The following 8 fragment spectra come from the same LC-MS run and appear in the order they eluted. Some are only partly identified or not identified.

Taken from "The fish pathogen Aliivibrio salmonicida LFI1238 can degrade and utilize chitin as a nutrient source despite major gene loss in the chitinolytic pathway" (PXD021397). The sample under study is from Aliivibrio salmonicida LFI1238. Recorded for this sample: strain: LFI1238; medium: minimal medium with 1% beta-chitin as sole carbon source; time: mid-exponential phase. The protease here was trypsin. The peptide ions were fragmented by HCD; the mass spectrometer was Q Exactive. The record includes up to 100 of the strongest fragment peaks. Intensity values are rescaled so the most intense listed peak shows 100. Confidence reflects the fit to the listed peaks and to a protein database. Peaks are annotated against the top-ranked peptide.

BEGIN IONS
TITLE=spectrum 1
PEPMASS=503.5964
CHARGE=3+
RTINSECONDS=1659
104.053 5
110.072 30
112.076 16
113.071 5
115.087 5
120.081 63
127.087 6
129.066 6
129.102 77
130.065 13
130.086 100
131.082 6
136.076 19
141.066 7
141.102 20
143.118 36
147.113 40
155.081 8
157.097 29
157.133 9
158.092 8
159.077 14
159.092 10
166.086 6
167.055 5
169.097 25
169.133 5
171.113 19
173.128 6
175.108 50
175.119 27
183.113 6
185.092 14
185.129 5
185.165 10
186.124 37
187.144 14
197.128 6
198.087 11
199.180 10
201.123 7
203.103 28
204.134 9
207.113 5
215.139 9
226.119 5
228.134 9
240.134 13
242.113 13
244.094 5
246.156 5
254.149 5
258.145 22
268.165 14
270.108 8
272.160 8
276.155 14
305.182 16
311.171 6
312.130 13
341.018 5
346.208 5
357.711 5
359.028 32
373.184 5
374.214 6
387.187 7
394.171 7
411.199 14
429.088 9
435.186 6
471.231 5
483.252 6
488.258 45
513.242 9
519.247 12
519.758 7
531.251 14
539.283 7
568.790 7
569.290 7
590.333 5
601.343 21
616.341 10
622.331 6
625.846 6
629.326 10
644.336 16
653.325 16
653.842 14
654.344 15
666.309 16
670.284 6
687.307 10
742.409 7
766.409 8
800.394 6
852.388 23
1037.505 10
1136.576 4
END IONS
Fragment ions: y1 (147.11), y2 (276.16), y5 (666.31), y6 (852.39), y7 (1037.51), y8 (1136.58), y8++ (568.79), y10++ (653.84), b2 (203.10), y1-H2O (129.10), y1-NH3 (130.09), y2-H2O (258.15), y3-H2O (387.19), b2-H2O (185.09), b3-H2O (242.11), a2 (175.11), int TGI-H2O (254.15), int TGI (272.16), imm F (120.08), imm W (159.09), y8++ 13C (569.29), y10++ 13C (654.34)
Suggested sequence: TTGIVK(+57.02)WFNEEK
Match probability: 90%
Close rivals: none found
Share of listed intensity explained: 38%
Residues the ladder does not order: G3-I4, F8-E10

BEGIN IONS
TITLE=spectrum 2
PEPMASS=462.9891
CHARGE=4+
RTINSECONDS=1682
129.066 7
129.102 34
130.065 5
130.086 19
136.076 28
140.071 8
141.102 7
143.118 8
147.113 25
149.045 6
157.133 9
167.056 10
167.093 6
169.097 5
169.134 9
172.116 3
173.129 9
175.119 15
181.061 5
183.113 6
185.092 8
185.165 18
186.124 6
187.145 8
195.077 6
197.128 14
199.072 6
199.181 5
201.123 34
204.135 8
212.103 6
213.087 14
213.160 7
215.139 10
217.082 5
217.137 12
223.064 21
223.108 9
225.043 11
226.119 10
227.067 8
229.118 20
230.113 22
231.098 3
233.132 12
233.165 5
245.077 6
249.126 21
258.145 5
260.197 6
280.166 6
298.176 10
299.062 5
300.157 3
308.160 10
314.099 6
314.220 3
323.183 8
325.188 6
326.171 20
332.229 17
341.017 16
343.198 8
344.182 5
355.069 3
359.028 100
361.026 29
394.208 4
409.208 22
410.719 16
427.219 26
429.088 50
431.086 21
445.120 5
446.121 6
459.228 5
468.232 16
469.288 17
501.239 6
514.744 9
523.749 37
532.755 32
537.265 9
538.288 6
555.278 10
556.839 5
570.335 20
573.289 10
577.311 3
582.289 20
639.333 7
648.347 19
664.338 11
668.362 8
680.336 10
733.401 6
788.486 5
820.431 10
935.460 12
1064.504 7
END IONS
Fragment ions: y1 (147.11), y2 (332.23), y3 (469.29), y4 (570.34), y5 (733.40), y6 (820.43), y6++ (410.72), y7 (935.46), y7++ (468.23), y8 (1064.50), y8++ (532.76), y9++ (582.29), b2 (231.10), b3 (344.18), b5 (573.29), y1-H2O (129.10), y1-NH3 (130.09), y2-H2O (314.22), y7-H2O++ (459.23), y8-H2O++ (523.75), b2-H2O (213.09), b3-H2O (326.17), b4-H2O (427.22), b5-H2O (555.28), b6-H2O (668.36), int ITQ-H2O (325.19), int ITQ (343.20), imm Y (136.08)
Suggested sequence: ETITQLVEDSYTHK(+57.02)K
Match probability: 75%
Close rivals: none found

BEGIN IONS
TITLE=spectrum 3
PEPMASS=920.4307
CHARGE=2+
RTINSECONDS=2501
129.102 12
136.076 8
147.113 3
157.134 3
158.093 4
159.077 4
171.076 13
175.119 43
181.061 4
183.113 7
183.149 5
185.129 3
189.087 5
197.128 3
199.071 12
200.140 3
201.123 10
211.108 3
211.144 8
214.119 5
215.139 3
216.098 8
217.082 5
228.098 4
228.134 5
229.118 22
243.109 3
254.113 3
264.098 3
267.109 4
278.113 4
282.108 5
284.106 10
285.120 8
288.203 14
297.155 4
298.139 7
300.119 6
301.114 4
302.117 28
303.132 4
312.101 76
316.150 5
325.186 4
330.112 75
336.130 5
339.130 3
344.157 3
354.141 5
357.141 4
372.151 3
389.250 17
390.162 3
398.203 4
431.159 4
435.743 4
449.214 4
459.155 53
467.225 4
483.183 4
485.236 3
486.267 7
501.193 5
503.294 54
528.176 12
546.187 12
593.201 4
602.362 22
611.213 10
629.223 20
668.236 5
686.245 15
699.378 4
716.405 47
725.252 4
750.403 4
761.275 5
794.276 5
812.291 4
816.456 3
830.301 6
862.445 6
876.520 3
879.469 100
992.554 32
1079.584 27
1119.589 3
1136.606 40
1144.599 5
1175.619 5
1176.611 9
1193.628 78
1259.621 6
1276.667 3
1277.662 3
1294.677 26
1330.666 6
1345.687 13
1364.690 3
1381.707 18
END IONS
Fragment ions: y1 (175.12), y2 (288.20), y3 (389.25), y4 (503.29), y5 (602.36), y6 (716.41), y7 (879.47), y8 (992.55), y9 (1079.58), y10 (1136.61), y11 (1193.63), y12 (1294.68), y13 (1381.71), b3 (330.11), b4 (459.16), b5 (546.19), b8 (761.28), y1-NH3 (158.09), y4-NH3 (486.27), y6-NH3 (699.38), y7-NH3 (862.45), y10-NH3 (1119.59), y11-H2O (1175.62), y11-NH3 (1176.61), y12-H2O (1276.67), y13-NH3 (1364.69), b3-H2O (312.10), b5-H2O (528.18), b6-H2O (629.22), b7-H2O (686.25), b9-H2O (830.30), a3 (302.12), a4 (431.16), int TG (159.08), int ST-H2O (171.08), int SI-H2O (183.11), int ST (189.09), int TI-H2O (197.13), int ES-H2O (199.07), int SI (201.12), int VE-H2O (211.11), int NV (214.12), int TI (215.14), int NT (216.10), int ES (217.08), int VE (229.12), int YN (278.11), int SVE-H2O (298.14), int STGG (303.13), int SVE (316.15), imm Y (136.08), y12-H2O 13C (1277.66)
Suggested sequence: C(+39.99)SVESTGGSIYNVNTIR
Match probability: 70%
Close rivals: none found

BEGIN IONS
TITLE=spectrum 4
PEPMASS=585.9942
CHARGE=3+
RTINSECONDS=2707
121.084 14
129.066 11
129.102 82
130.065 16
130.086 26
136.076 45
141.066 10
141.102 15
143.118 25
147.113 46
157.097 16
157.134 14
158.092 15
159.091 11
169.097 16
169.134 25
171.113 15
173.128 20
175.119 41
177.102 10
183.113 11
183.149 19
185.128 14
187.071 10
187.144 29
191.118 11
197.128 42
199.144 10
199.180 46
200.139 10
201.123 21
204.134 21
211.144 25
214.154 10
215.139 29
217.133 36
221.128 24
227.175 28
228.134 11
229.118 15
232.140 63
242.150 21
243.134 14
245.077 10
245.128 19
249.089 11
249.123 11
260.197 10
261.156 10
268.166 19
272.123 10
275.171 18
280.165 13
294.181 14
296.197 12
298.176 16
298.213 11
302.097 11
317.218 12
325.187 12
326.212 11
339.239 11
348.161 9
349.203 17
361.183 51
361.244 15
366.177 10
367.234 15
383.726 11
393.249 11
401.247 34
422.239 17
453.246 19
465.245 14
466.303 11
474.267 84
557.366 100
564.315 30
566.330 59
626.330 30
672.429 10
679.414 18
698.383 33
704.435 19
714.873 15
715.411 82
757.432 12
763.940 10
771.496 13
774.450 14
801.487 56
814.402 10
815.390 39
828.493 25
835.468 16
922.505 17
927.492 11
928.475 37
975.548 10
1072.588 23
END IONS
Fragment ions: y1 (175.12), y2 (232.14), y3 (361.18), y4 (474.27), y5++ (294.18), y6 (715.41), y7 (828.49), b8 (815.39), b9 (928.48), y1-NH3 (158.09), y6-H2O++ (349.20), b3-H2O++ (141.10), int GEN(+0.98) (302.10)
Suggested sequence: IKGNTGEN(+0.98)LLQLLEGR
Match probability: 65%
Close rivals: IKGN(+0.98)TGENLLQLLEGR (30%)
Protein: Small ribosomal subunit protein uS4 (rpsD, B6EPU8)
Organism: Aliivibrio salmonicida

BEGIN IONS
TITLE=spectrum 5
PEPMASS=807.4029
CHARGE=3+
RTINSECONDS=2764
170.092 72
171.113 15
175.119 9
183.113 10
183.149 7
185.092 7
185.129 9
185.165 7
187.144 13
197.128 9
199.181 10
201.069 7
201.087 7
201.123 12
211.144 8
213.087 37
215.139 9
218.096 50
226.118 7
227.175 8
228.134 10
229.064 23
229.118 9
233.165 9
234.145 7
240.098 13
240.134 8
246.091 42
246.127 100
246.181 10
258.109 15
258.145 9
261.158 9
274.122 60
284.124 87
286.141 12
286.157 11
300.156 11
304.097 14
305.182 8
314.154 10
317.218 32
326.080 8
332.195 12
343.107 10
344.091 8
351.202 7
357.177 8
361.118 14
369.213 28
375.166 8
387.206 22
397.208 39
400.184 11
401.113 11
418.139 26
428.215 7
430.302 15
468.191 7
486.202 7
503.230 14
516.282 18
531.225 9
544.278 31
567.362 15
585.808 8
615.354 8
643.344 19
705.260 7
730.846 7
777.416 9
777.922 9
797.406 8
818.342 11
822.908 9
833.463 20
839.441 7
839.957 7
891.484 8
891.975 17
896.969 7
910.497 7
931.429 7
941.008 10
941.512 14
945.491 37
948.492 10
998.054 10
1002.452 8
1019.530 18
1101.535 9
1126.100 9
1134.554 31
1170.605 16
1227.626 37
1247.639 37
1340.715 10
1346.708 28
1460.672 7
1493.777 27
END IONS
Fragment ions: y2 (246.18), y3 (317.22), y4 (430.30), y5 (567.36), y7 (833.46), y8 (948.49), y9 (1019.53), y10 (1134.55), y11 (1247.64), y12 (1346.71), y13 (1493.78), y16++ (896.97), y17++ (945.49), b2 (246.09), b3 (361.12), b4 (418.14), b5 (531.23), b2-NH3 (229.06), b3-H2O (343.11), b3-NH3 (344.09), b4-NH3 (401.11), a2 (218.10), a5 (503.23), int PDA (284.12), int N(+0.98)GL (286.14), int DAL (300.16), int MN(+0.98)G (304.10), int ALF (332.20), int LPDA (397.21), int PDALF (544.28), int PDALFV (643.34)
Suggested sequence: NMN(+0.98)GLPDALFVIDADHEHIAVK
Match probability: 99%
Close rivals: none found
Share of listed intensity explained: 44%
Protein: Small ribosomal subunit protein uS2 (rpsB, B6EK57)
Organism: Aliivibrio salmonicida
Residues the ladder does not order: N1-M2, D7-L9, H16-E17, V21-K22

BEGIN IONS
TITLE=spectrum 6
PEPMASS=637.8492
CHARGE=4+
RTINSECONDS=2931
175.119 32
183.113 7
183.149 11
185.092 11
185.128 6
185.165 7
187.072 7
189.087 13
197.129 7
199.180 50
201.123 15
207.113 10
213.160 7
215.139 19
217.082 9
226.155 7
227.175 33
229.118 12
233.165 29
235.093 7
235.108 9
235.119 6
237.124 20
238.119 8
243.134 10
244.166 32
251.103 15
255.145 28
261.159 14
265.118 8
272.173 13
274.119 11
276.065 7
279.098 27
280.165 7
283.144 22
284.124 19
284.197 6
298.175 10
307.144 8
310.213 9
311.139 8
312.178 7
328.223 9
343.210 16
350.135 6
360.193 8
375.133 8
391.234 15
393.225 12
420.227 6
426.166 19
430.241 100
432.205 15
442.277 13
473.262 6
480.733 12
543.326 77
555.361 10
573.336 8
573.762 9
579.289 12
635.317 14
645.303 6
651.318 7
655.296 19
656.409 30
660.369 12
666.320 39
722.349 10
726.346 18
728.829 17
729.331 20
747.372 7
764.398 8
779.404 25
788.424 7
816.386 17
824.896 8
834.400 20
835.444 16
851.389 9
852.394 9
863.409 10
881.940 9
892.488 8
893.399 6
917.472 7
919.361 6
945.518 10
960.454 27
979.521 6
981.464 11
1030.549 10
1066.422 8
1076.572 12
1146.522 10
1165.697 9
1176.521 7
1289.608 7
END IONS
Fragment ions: y1 (175.12), y2 (272.17), y3 (343.21), y4 (430.24), y5 (543.33), y6 (656.41), y11 (1165.70), b2 (227.18), b3 (328.22), y2-NH3 (255.15), y4-NH3++ (207.11), b3-H2O (310.21), b15-H2O++ (824.90), a2 (199.18), int PEG (284.12), int GLL (284.20)
Suggested sequence: LLTYGPTIEEHEPEGLLLLSAPR
Match probability: 90%
Close rivals: none found
Share of listed intensity explained: 31%
Residues the ladder does not order: Y4-E12, P13-L17

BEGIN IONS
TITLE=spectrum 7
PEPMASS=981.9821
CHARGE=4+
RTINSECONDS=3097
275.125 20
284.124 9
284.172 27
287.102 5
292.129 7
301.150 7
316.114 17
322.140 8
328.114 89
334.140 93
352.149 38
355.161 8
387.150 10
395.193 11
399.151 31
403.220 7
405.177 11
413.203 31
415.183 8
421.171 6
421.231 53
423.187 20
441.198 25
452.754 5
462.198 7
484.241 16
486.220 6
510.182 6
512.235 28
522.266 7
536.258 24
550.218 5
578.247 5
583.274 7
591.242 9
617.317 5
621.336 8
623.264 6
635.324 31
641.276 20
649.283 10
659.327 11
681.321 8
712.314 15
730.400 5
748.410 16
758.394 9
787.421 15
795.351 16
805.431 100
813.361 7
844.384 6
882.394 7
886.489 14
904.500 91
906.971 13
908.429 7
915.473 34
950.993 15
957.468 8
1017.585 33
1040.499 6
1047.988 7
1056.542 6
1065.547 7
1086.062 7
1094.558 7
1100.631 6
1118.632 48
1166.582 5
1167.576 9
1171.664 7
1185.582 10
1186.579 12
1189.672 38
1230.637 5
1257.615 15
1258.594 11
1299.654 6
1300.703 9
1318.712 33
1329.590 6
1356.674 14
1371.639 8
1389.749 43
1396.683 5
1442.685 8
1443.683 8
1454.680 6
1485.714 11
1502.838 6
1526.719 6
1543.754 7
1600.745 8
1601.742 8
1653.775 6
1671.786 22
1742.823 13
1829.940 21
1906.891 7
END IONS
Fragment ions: y2 (284.17), y3 (421.23), y4 (536.26), y5 (635.32), y6 (748.41), y7 (805.43), y7++ (403.22), y8 (904.50), y8++ (452.75), y9 (1017.59), y10 (1118.63), y11 (1189.67), y12 (1318.71), y13 (1389.75), y14 (1502.84), y17 (1829.94), y17++ (915.47), y18++ (950.99), y20++ (1065.55), y32+++ (1167.58), b3 (352.15), b4 (423.19), y5-H2O (617.32), y6-H2O (730.40), y7-H2O (787.42), y8-H2O (886.49), y10-H2O (1100.63), y11-H2O (1171.66), y12-H2O (1300.70), y20-H2O++ (1056.54), b3-H2O (334.14), b4-H2O (405.18), b5-H2O (462.20), b6-H2O (591.24), b33-H2O++ (1742.82), a4 (395.19), int HH (275.13), int APD (284.12), int YAG (292.13), int TQA (301.15), int GEE (316.11), int SYA (322.14), int PDD (328.11), int AGEE (387.15), int APDD (399.15), int GEEV (415.18), int YAGE (421.17), int PDDI (441.20), int PDDIA (512.24), int PDDIAE (641.28)
Suggested sequence: TSYAGEEVYIVDHSELTQAPDDIAEATIVGIVDHHK isolated at M+2
Match probability: 98%
Close rivals: none found
Share of listed intensity explained: 73%
Protein: inorganic diphosphatase (ppaC, B6ES08)
Organism: Aliivibrio salmonicida
Residues the ladder does not order: T1-Y3, G5-L16, T17-Q18, P20-D22, H35-K36

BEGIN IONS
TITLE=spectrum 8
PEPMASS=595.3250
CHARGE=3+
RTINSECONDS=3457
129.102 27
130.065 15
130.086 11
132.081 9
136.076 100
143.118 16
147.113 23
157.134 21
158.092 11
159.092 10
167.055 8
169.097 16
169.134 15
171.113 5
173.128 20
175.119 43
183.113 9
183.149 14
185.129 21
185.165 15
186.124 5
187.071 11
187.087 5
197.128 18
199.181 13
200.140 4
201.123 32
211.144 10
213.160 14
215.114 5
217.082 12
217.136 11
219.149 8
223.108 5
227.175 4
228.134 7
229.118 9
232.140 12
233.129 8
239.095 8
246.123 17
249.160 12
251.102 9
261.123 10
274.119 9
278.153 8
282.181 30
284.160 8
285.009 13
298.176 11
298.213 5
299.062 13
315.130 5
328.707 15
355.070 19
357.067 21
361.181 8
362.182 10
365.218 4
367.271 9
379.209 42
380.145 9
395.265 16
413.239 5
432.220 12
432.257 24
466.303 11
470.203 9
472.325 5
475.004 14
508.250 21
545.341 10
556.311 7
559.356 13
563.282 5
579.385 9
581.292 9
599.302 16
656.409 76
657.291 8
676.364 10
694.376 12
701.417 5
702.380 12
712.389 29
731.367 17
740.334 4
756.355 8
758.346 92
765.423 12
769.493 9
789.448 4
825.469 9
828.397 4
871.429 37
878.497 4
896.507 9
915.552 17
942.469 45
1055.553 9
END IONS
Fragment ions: y1 (175.12), y6 (656.41), y6++ (328.71), y7 (769.49), b2 (229.12), b6 (599.30), y1-NH3 (158.09), b6-H2O (581.29), a2 (201.12)
Suggested sequence: LN(+0.98)AVAEEMGVIAPISLR
Match probability: 55%
Close rivals: none found